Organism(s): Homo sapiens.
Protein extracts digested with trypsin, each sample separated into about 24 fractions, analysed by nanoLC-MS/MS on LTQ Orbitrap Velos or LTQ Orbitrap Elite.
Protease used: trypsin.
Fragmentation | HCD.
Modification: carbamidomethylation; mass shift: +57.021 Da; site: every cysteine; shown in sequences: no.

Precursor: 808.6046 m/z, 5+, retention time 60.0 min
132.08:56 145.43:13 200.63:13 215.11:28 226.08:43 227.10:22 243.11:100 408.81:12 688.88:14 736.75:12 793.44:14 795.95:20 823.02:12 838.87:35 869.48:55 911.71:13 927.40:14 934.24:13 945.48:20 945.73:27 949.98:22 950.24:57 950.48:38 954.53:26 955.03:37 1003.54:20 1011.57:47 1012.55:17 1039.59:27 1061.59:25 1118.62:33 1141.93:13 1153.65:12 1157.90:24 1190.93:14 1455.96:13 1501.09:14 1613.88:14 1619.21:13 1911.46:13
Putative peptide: NQPEVDM(+15.99)SDRGISNMLDVNGLFTLSHITQLVLSHNK [low]; NQPEVDMSDRGISNM(+15.99)LDVNGLFTLSHITQLVLSHNK [low]
The doubt is over which residue is modified.
Protein match: Ras suppressor protein 1 (RSU1, Q15404)
Position in protein: 16-51
Species: Homo sapiens
Measured neutral mass: 4037.987 Da
Fragment annotation (top candidate):
215.11 a2
226.08 b2-NH3
227.10 internal PE
243.11 b2
688.88 y12++
795.95 y14++
869.48 y15++
954.53 y17++
955.03 y17++ M+1
1011.57 y18++
1039.59 y9
1118.62 y20++
1157.90 y31+++
1190.93 y32+++